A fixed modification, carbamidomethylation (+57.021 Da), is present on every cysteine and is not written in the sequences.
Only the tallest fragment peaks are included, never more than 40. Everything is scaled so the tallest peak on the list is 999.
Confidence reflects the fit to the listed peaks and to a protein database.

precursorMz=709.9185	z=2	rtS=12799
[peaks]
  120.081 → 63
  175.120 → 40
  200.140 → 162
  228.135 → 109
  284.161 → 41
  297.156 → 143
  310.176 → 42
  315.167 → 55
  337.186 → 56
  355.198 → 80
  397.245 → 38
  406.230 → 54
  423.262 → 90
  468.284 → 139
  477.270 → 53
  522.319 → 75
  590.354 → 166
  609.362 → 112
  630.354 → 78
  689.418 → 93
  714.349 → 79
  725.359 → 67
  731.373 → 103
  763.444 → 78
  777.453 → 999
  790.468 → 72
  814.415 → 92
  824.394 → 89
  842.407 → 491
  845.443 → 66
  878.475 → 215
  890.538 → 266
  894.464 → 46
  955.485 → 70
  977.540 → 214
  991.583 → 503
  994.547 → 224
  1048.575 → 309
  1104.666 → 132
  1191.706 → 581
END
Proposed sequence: NLSLTLPASVLYK - high, 99%
PTMs: none; Theoretical neutral mass: 1417.8181 Da; Error: +3.1 ppm; Share of listed intensity explained: 53%; Bonds covered: 8 of 12; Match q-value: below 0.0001; From protein: V-type proton ATPase subunit H (BN1205_039780, A0A125YWH2); Residues: 241-253; Taxon: Toxoplasma gondii; Measured neutral mass: 1417.822 Da; Order not fixed by the main ion series: N1-L2, P7-A8, S9-V10, Y12-K13
Fragment ions: 310.176 y2; 423.262 y3; 609.362 y5; 777.453 y7; 890.538 y8; 991.583 y9; 1104.666 y10; 1191.706 y11; 228.135 b2; 315.167 b3; 297.156 b3-H2O; 200.140 a2; 355.198 internal-PASV; 468.284 internal-PASVL

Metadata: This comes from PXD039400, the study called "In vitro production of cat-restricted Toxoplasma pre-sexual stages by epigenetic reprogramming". The study covers Homo sapiens and Toxoplasma gondii RH. The sample: strain: RH AP2XII-1 mAID / AP2XI-2 mAID; material: infected human foreskin fibroblast cells; genotype: AP2XII-1 and AP2XI-2 conditional double knockdown (auxin-inducible degron); treatment: indole-3-acetic acid (AP2 depletion); time: 48 h; medium: DMEM with 10% fetal bovine serum. The protein sample was treated with trypsin for digestion. Instrument: Q Exactive HF.